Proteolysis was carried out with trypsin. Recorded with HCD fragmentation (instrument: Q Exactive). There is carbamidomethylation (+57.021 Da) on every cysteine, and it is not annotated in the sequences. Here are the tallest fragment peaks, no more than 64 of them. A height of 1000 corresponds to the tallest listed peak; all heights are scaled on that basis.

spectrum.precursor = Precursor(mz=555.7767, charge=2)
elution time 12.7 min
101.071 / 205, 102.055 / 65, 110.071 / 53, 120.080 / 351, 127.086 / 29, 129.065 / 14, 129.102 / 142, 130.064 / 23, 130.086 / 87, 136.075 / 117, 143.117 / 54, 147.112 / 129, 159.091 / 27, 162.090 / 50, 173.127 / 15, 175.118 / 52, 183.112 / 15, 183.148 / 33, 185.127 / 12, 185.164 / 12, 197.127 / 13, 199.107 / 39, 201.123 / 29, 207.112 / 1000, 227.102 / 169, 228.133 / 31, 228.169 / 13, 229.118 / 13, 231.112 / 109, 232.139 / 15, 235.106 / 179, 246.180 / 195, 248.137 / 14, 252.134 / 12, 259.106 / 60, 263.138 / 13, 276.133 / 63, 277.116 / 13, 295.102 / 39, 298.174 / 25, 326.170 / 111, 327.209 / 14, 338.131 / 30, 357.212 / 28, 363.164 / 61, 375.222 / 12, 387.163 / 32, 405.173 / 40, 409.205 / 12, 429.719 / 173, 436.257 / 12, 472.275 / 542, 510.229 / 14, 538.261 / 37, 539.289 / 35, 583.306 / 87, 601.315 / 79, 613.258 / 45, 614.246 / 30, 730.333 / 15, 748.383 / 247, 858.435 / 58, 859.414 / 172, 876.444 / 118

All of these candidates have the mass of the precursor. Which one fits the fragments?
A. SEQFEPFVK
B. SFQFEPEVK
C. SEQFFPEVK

Best fit: B
A count of matched b and y ions gives 2 for A, 10 for B and 4 for C.

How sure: 0.99
Assignments: immonium Q at 101.071, immonium E at 102.055, immonium F at 120.080, y1-H2O at 129.102, y1-NH3 at 130.086, y1 at 147.112, internal EP-CO at 199.107, internal EV-CO at 201.123, a2 at 207.112, internal EP at 227.102, y2-H2O at 228.169, internal EV at 229.118, b2 at 235.106, y2 at 246.180, internal FQ-CO at 248.137, internal FE-H2O at 259.106, internal FQ at 276.133, internal FE at 277.116, internal PEV at 326.170, y3-H2O at 357.212, b3 at 363.164, y3 at 375.222, internal QFE-H2O at 387.163, internal QFE at 405.173, y7-H2O++ at 429.719, y4 at 472.275, b4 at 510.229, y5-H2O at 583.306, y5 at 601.315, y6 at 748.383, y7-H2O at 858.435, y7-NH3 at 859.414, y7 at 876.444